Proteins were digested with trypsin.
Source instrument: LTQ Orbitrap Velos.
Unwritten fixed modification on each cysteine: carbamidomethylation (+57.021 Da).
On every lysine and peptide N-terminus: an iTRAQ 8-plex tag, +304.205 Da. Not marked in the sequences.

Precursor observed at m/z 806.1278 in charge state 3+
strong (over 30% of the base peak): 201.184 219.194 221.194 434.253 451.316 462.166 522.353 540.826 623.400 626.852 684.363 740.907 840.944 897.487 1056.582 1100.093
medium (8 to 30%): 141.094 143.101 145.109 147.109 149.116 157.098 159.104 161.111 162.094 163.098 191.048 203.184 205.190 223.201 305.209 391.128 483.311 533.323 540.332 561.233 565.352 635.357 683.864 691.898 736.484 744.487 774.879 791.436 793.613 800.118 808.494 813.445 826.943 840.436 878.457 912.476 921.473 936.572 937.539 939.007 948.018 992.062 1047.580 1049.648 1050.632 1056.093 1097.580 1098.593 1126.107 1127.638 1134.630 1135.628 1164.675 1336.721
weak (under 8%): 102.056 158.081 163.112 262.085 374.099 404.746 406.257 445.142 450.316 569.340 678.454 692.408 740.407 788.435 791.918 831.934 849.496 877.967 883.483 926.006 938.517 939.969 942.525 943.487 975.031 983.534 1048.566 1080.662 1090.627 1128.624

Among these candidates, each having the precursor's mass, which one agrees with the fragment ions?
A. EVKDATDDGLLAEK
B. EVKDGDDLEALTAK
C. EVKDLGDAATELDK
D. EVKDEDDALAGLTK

Result: B, EVKDGDDLEALTAK. b and y ions matched to peaks: 12 for A, 22 for B, 12 for C and 10 for D.

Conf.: 99%
Peaks accounted for:
- 102.056: imm(E)
- 305.209: tag ion
- 406.257: a1
- 434.253: b1
- 451.316: y1
- 483.311: b3^2
- 522.353: y2
- 533.323: b2
- 540.826: b4^2
- 569.340: b5^2
- 623.400: y3
- 626.852: b6^2
- 684.363: b7^2
- 736.484: y4
- 740.907: b8^2
- 800.118: prec-18^3
- 831.934: b10-18^2
- 840.944: b10^2
- 897.487: b11^2
- 936.572: y6
- 939.007: b12-18^2
- 942.525: y12^2
- 948.018: b12^2
- 983.534: b13^2
- 992.062: y13^2
- 1049.648: y7
- 1164.675: y8
- 1336.721: y10